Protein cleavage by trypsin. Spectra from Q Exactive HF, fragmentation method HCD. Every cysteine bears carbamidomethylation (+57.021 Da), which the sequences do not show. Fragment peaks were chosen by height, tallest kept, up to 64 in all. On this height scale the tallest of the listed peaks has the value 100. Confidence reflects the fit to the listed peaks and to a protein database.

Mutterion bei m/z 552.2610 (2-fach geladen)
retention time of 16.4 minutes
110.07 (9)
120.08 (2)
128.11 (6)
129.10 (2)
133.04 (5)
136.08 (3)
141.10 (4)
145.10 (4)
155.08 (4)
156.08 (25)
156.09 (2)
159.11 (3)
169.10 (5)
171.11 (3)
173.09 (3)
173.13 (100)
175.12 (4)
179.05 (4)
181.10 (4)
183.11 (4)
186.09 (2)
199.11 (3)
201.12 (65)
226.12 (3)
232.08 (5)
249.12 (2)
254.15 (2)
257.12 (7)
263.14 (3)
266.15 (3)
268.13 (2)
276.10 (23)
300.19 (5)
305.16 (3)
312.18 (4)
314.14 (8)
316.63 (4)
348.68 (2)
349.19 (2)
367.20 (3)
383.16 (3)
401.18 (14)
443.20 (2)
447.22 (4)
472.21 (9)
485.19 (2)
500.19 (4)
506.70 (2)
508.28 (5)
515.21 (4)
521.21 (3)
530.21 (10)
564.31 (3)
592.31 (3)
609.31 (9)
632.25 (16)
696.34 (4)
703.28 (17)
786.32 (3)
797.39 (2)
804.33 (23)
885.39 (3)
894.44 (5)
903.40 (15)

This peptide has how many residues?
Residues: 11.

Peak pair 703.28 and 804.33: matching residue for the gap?
For a gap of 101.05, the match is threonine (T), with residue mass 101.05.

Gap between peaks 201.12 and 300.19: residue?
A residue mass of 99.07, that of valine (V), matches the observed gap of 99.07.

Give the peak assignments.
mz,ion
156.08,y1 +H
257.12,y2 +T
314.14,y3 +G
401.18,y4 +S
472.21,y5 +A
632.25,y6 +C
316.63,y6++
703.28,y7 +A
804.33,y8 +T
903.40,y9 +V
201.12,b2 +SI
300.19,b3 +V
383.16,y4-H2O
786.32,y8-H2O
885.39,y9-H2O
443.20,y9-H2O++
183.11,b2-H2O
173.13,a2
232.08,internal AC
110.07,Imm-H
133.04,Imm-C(cam)

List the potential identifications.
SIVTACASGTH - confident